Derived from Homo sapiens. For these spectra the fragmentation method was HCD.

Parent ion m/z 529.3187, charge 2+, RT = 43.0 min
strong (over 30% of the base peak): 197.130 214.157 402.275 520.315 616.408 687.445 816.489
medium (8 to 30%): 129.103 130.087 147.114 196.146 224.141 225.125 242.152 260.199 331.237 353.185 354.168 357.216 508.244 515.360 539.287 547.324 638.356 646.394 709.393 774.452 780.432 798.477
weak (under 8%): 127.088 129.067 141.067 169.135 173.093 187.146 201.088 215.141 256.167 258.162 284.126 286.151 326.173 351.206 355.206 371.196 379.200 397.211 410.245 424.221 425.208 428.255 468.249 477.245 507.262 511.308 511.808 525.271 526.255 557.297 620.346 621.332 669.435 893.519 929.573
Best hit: QLEATIAALK
How sure: 0.99
PTMs: none | Molecular formula: C47H84N12O15 | Protein match: Tektin-2 (TEKT2, Q9UIF3) | Location: 344-353 | Organism: Homo sapiens | Neutral mass: 1056.623 Da | Order not shown by the fragments: none
Peak labels: 520.315 precursor-H2O++, 816.489 y8, 197.130 internal TI-H2O, 687.445 y7, 616.408 y6, 402.275 y4, 214.157 a2, 225.125 b2-NH3, 147.114 y1, 780.432 b8-H2O, 515.360 y5, 354.168 b3-NH3, 709.393 b7-H2O, 331.237 y3, 260.199 y2, 224.141 b2-H2O, 129.103 y1-H2O, 798.477 y8-H2O, 242.152 b2, 130.087 y1-NH3, 357.216 internal ATIA, 638.356 b6-H2O, 353.185 b3-H2O, 929.573 y9, 526.255 b5-NH3, 201.088 internal EA, 893.519 b9-H2O, 525.271 b5-H2O, 256.167 internal IAA, 371.196 b3, 425.208 b4-NH3, 424.221 b4-H2O, 669.435 y7-H2O, 187.146 internal TI-CO, 215.141 internal TI, 173.093 internal AT